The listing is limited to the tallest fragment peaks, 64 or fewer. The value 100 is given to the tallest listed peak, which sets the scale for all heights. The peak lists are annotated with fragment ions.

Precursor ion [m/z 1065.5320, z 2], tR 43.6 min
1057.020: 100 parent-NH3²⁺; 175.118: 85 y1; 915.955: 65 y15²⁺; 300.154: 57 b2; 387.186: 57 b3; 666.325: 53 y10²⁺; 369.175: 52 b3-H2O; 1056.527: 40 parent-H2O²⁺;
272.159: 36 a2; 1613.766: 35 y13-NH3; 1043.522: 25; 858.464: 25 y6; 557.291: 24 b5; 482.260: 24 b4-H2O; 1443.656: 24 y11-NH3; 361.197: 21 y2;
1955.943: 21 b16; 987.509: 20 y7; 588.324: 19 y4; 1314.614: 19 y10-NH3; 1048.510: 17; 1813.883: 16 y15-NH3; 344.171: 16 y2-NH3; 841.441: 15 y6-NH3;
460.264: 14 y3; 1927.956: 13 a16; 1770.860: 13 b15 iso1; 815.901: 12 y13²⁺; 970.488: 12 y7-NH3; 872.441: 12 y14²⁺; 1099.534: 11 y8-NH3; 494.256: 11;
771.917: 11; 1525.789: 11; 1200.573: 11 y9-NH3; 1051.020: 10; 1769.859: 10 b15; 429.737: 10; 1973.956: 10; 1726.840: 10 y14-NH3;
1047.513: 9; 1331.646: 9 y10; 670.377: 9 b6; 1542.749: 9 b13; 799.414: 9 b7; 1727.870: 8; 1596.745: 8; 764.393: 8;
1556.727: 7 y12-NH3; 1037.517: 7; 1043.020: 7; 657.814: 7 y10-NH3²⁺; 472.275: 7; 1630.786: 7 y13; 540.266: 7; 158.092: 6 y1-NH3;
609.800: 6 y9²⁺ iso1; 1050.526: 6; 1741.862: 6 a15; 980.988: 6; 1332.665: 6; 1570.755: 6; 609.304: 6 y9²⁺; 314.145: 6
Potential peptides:
1. [Carbamidomethyl]-LESIGLENTEENRQVWR: 65%
2. LE[Carbamidomethyl]SIGLENTEENRQVWR: 10%
The site of the modification is ambiguous.
Observed mass: 2129.049 Da

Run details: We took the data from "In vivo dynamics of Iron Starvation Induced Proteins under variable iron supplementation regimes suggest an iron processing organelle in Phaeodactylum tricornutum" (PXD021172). The sample originates from Phaeodactylum tricornutum. Proteolysis: trypsin. Instrument: Q Exactive Plus.